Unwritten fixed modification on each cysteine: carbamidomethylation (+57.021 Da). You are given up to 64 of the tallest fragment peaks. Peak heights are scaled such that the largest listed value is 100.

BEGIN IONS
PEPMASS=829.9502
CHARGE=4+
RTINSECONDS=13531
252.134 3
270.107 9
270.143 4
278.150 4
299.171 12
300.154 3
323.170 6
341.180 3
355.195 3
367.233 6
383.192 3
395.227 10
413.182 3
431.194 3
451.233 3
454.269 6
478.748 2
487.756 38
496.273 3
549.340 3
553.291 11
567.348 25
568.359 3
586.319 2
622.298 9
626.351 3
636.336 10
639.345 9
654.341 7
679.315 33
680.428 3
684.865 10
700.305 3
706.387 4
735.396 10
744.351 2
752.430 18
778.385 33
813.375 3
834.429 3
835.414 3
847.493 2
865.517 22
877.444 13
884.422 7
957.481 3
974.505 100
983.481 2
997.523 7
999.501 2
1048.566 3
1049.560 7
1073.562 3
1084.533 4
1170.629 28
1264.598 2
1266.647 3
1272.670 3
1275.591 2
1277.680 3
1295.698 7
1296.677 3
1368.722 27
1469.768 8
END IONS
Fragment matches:
622.298	y5+
679.315	y6+
778.385	y7+
877.444	y8+
974.505	y9+
487.756	y9++
1073.562	y10+
1170.629	y11+
636.336	y12++
1368.722	y13+
684.865	y13++
1469.768	y14+
735.396	y14++
299.171	b3+
639.345	b7+
752.430	b8+
865.517	b9+
1295.698	b13+
957.481	y9-NH3+
478.748	y9-H2O++
847.493	b9-H2O+
1277.680	b13-H2O+
252.134	internal PAT-H2O
270.107	internal PDG
270.143	internal PAT
300.154	internal TPT
341.180	internal PATA
383.192	internal PDGL
395.227	internal PTPV
431.194	internal PTMT
549.340	internal PVPVVG
567.348	internal PATALL
Best hit: GQIPATALLPTMTPDGLAVTPTPVPVVGSQMTR
Posterior probability: 90%
Elemental formula: C146H246N38O45S2; Theoretical neutral mass: 3315.7571 Da; Precursor error: +4.4 ppm; Intensity explained: 79%; Bond coverage: 15 of 32; Source protein: Splicing factor U2AF 65 kDa subunit (U2AF2, P26368); Position in protein: 114-146; Species: Homo sapiens; Neutral mass: 3315.772 Da

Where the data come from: Taxonomy: Homo sapiens. The sample: strain: K562; treatment: none (nuclear proteome); extract: nuclear extract, FASP digest; method: label-free, SAX fractionation; fraction: SAX pH 6. Tandem mass spectra were obtained by HCD.